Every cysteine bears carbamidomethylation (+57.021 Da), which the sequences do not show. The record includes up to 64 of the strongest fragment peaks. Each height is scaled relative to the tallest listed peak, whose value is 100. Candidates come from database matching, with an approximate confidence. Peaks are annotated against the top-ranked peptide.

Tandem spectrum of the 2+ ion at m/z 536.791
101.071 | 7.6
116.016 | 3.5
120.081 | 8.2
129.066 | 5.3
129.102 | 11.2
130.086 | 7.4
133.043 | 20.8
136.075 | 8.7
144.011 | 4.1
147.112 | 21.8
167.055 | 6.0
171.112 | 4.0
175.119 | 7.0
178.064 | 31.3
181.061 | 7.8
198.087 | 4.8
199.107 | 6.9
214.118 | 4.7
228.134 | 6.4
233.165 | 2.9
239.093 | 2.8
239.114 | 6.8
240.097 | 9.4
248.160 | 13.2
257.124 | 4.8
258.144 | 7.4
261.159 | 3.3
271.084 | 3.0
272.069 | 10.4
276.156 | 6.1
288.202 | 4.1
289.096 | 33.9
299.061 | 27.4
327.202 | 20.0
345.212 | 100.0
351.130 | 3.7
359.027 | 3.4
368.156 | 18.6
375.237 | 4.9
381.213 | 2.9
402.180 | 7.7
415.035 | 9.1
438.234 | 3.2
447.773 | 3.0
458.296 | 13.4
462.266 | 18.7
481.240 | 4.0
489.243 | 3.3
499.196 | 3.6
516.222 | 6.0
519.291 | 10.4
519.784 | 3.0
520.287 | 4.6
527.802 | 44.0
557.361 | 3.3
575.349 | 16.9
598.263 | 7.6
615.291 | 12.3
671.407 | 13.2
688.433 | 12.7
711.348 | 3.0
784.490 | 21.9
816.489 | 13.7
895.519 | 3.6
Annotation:
Imm-Q	101.071
y1-H2O	129.102
y1-NH3	130.086
a1	133.043
y1	147.112
int. PT-CO	171.112
int. PT	199.107
int. NV	214.118
int. LN	228.134
y2	248.160
b2-H2O	271.084
b2-NH3	272.069
b2	289.096
y3-H2O	327.202
y3	345.212
b3	402.180
y8-H2O²⁺	447.773
y4	458.296
b4-NH3	499.196
b4	516.222
y5	557.361
b5-NH3	598.263
b5	615.291
y6	671.407
b6-NH3	711.348
y7	784.490
y8-NH3	895.519
Ranking:
1. CQLNVIPTK - 90%
Modifications: only the fixed ones
Elemental formula: C46H81N13O14S
Calculated mass: 1071.5747 Da
Matched intensity: 52%
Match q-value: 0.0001
Source protein: pectinesterase (AXG93_2587s1480, A0A176WSB1)
Position in protein: 260-268
Protein's organism: Marchantia polymorpha
Neutral mass: 1071.567 Da
Stretches of unproven order: C1-Q2
Likely interfering peptide: QQQLLSSIR (2+, m/z 536.81): y1 175.119, b2 257.124, y2 288.202, y3 375.237, y4 462.266, y5 575.349, y6 688.433, y7 816.489

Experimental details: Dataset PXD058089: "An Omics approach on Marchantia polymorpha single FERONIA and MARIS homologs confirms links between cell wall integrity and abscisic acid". The sample under study is from Marchantia polymorpha. The protein sample was treated with trypsin for digestion. The fragmentation method was HCD, and the measurements were made on Q Exactive Plus.